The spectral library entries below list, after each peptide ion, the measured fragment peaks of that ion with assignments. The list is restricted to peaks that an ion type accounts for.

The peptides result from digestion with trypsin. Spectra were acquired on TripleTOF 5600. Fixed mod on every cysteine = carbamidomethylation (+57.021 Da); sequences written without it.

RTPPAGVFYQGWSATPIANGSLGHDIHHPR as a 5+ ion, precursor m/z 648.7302
110.071 7 imm H
120.081 27 imm F
136.075 29 imm Y
159.091 14 imm W
175.118 6 y1
183.148 11 internal-PI-CO
211.143 6 internal-PI
216.112 6 internal-GW-CO
244.107 10 internal-GW
255.144 6 y2-NH3
258.155 7 b2
272.170 35 y2
275.122 6 internal-HH
292.128 13 internal-YQ
310.114 6 internal-GHD
340.199 6 b7(2+)
349.151 6 internal-YQG
366.174 6 internal-HDI
409.229 23 y3
439.197 7 internal-FYQ
523.296 10 b5
546.286 23 y4
552.323 10 a6
580.317 72 b6
613.311 7 y11(2+)
651.391 58 a7
659.372 38 y5
679.386 100 b7
774.395 23 y6
798.458 38 a8
826.457 6 b8
911.459 15 y7
961.519 17 a9
962.469 6 y27(3+)
968.476 29 y8
989.515 22 b9
1081.564 9 y9
1117.581 7 b10
1174.595 23 b11
1225.610 10 y11
1339.660 21 y12
1410.694 35 y13
1523.779 7 y14
1602.816 10 y15-H2O
1620.833 80 y15
1721.877 13 y16
1792.921 9 y17
1879.944 20 y18
2066.028 6 y19
2123.054 7 y20
Reliability: near certain